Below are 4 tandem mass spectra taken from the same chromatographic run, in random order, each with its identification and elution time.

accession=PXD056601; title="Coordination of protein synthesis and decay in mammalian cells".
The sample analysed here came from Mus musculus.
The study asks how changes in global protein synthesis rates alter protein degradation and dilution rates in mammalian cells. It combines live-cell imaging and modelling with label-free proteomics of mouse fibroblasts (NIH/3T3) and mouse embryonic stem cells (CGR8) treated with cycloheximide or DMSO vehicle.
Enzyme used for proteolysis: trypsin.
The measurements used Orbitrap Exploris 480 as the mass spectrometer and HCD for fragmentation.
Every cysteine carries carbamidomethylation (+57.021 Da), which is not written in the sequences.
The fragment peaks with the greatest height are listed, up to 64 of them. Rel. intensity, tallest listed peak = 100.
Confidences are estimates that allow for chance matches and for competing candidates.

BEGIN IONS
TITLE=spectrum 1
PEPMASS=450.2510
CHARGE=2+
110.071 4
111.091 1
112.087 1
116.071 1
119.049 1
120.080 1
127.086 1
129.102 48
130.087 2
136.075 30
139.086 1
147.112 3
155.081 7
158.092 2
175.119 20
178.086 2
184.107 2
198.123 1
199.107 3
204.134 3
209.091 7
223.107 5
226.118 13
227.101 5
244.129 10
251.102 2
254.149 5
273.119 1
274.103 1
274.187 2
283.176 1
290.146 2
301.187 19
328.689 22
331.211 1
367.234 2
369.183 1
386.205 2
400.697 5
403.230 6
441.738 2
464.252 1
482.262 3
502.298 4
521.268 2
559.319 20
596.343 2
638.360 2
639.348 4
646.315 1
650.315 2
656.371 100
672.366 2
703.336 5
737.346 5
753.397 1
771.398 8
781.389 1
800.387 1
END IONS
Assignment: KDPGVLDR [almost certain, 99%]
Marked peaks: 112.087 imm. R-NH3; 127.086 internal-PG-CO; 155.081 internal-PG; 158.092 y1-NH3; 175.119 y1; 226.118 b2-H2O; 227.101 b2-NH3; 244.129 b2; 254.149 internal-PGV; 273.119 y2-NH3; 290.146 y2; 328.689 y6^2; 367.234 internal-PGVL; 386.205 y7^2; 403.230 y3; 441.738 parent-NH3^2; 482.262 internal-PGVLD; 502.298 y4; 559.319 y5; 638.360 y6-H2O; 639.348 y6-NH3; 656.371 y6; 771.398 y7
tR = 43.6 min

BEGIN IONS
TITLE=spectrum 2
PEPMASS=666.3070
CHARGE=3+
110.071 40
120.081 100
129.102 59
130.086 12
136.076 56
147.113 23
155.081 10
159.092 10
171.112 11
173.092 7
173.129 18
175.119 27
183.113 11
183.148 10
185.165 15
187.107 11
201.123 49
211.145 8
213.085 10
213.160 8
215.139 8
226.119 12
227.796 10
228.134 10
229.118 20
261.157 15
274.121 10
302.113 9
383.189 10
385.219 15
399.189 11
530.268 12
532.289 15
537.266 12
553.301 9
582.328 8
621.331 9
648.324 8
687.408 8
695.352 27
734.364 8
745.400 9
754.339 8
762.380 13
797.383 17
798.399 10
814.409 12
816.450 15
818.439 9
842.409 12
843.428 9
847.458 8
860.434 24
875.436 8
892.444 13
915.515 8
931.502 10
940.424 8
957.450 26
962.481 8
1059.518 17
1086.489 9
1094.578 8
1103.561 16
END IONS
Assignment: RIDFYFDENPYFENK [almost certain, 99%]
Marked peaks: 120.081 imm. F; 129.102 y1-H2O; 130.086 y1-NH3; 136.076 imm. Y; 147.113 y1; 261.157 y2; 385.219 b3; 532.289 b4; 537.266 y4; 695.352 b5; 797.383 y6; 940.424 b7-NH3; 957.450 b7; 1086.489 b8
tR = 109.4 min

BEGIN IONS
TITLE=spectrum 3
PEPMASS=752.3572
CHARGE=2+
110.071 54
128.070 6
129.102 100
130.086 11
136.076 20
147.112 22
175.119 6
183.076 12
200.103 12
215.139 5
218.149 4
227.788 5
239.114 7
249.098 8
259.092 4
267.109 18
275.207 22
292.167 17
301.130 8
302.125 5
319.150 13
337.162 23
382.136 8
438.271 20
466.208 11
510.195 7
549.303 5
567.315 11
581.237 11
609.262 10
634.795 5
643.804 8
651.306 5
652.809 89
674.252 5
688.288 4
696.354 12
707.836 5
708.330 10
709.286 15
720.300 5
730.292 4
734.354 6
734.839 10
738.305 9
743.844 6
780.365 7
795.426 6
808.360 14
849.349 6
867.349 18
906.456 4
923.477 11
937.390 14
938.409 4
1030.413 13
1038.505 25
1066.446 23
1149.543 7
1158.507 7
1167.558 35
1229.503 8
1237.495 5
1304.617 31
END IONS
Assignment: AQHEDQVEQ[Deamidated]YKK [almost certain, 99%]
Marked peaks: 110.071 imm. H; 129.102 y1-H2O; 130.086 y1-NH3; 136.076 imm. Y; 147.112 y1; 183.076 b2-NH3; 200.103 b2; 239.114 internal-HE-CO; 249.098 internal-HE-H2O; 259.092 internal-EQ[Deamidated]; 267.109 internal-HE; 275.207 y2; 292.167 internal-YK; 319.150 b3-H2O; 337.162 b3; 382.136 internal-HED; 438.271 y3; 466.208 b4; 510.195 internal-QHED; 549.303 y4-H2O; 567.315 y4; 581.237 b5; 643.804 y10-H2O^2; 652.809 y10^2; 696.354 y5; 707.836 y11-H2O^2; 708.330 y11-NH3^2; 709.286 b6; 743.844 parent-NH3^2; 780.365 a7; 795.426 y6; 808.360 b7; 906.456 y7-NH3; 923.477 y7; 937.390 b8; 1038.505 y8; 1066.446 b9; 1149.543 y9-H2O; 1167.558 y9; 1229.503 b10; 1304.617 y10
tR = 37.5 min

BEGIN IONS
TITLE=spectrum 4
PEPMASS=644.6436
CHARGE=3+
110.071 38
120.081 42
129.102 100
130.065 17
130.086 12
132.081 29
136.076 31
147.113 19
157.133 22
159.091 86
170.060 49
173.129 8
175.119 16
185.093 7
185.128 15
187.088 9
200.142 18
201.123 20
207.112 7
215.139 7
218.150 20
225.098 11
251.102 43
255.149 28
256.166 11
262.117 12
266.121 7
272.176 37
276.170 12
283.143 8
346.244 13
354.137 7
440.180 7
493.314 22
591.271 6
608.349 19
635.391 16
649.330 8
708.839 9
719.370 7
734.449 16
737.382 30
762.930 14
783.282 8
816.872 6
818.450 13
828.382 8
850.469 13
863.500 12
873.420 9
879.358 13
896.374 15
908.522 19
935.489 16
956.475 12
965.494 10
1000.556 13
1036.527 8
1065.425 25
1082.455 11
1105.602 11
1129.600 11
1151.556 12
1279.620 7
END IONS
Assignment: WLESHQDADIEDFKAK [almost certain, 99%]
Marked peaks: 110.071 imm. H; 120.081 imm. F; 129.102 y1-H2O; 130.086 y1-NH3; 147.113 y1; 159.091 imm. W; 201.123 y2-NH3; 218.150 y2; 225.098 internal-SH; 272.176 a2; 276.170 internal-FK; 346.244 y3; 440.180 b7-NH3^2; 493.314 y4; 708.839 y12^2; 719.370 y6-H2O; 737.382 y6; 816.872 y14^2; 850.469 y7; 873.420 y15^2; 879.358 b7-NH3; 965.494 y8; 1036.527 y9; 1065.425 b9-NH3; 1082.455 b9; 1151.556 y10; 1279.620 y11
tR = 90.1 min